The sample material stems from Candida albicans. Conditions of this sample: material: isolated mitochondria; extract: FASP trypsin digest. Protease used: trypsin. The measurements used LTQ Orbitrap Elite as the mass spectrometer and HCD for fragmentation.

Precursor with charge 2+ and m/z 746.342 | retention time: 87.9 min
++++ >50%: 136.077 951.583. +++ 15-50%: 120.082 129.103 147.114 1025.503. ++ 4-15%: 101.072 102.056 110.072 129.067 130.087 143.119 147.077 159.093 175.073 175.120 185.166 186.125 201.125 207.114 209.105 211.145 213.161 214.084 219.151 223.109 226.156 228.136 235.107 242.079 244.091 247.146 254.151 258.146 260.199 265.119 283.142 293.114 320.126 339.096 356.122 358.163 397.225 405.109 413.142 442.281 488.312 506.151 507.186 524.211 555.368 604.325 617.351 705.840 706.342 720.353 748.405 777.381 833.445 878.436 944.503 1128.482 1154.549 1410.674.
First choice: SSYEFTC[+57.0215]EDIIK - firm, 99%
Molecular formula: C65H98N14O24S
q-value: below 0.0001
Organism: Candida albicans
Residues whose order the peaks leave open: D9-I10
Assigned peaks:
147.114,y1
260.199,y2
488.312,y4
617.351,y5
777.381,y6
878.436,y7
1025.503,y8
1154.549,y9
175.073,b2
129.103,y1-H2O
130.087,y1-NH3
320.126,b3-H2O
147.077,a2
358.163,int. EDI
405.109,int. C[+57.0215]ED
102.056,E immonium
120.082,F immonium
136.077,Y immonium